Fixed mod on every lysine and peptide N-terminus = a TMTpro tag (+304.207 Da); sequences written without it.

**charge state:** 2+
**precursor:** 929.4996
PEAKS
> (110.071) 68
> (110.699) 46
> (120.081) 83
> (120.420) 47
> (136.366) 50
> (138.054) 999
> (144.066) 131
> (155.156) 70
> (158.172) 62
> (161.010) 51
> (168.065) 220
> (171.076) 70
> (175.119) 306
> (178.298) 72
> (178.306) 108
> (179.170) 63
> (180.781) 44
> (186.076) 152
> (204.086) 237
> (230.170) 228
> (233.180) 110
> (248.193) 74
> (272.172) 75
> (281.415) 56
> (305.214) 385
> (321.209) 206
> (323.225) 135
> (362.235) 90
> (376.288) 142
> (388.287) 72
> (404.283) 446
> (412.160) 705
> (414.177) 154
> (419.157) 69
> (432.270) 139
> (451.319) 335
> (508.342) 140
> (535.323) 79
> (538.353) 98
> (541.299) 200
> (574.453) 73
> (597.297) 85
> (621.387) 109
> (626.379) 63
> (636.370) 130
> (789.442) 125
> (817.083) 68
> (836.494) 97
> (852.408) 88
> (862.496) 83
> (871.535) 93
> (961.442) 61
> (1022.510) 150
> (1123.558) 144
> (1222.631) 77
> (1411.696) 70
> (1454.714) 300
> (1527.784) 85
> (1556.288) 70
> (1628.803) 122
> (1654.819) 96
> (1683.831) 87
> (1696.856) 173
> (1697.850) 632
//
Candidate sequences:
#1 VMTVTAVTTTATSDR (prob. 0.99)
Mods: only the fixed ones
Error: +0.4 ppm
Share of listed intensity explained: 24%
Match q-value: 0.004
Protein: Hepatoma-derived growth factor-related protein 2 (Hdgfl2, Q3UMU9)
Neutral mass: 1856.985 Da
Residues the ladder does not order: A6-V7, T8-D14
Fragment assignments:
b1	404.283
intact tag	305.214
y1	175.119
y14	1454.714
y10	1022.510
y11	1123.558
a1	376.288
b3	636.370
b5	836.494
y8	852.408
b2	535.323
y12	1222.631

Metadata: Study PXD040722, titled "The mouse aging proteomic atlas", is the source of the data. The sample was obtained from Mus musculus. Experimental condition: strain: C57BL/6J; genotype: wild type; mixed in run: ages 6, 15, 24 and 30 months. Digestion: trypsin. Data acquired on Orbitrap Fusion Lumos.